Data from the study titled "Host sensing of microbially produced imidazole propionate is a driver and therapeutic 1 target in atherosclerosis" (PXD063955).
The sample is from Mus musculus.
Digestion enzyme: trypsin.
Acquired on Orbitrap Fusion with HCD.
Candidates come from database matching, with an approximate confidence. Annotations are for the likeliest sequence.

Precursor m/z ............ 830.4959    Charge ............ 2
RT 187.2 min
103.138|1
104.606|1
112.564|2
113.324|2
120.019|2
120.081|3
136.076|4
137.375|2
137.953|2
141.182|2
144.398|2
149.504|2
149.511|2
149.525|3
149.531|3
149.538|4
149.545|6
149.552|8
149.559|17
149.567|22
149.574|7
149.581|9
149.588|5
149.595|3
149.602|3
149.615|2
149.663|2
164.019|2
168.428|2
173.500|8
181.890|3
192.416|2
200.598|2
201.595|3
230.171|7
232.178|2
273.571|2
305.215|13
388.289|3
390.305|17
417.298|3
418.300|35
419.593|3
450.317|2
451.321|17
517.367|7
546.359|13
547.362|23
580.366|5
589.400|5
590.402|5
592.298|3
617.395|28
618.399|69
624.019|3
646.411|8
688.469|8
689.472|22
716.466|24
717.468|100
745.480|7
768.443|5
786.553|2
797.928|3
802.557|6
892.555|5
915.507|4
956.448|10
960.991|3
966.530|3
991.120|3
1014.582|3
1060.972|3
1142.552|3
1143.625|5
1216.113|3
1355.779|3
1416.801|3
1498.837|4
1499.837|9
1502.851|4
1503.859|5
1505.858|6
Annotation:
ion	m/z
b1	418.300
a1	390.305
y1	451.321
whole tag	305.215
b3	646.411
b2	517.367
b4	745.480
y4	768.443
b5	892.555
y7	1143.625
y2	580.366
y5	915.507
y6	1014.582
imm(F)	120.081
Assignment: [TMTpro]-LVEVFSTEK[TMTpro]
Confidence: 99%
Formula: C64[13C]14H128N12[15N]4O22; Calculated monoisotopic mass: 1658.9740 Da; Precursor mass error: +1.9 ppm; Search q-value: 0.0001; Precursor neutral mass: 1658.977 Da; Residues whose order the peaks leave open: S6-T7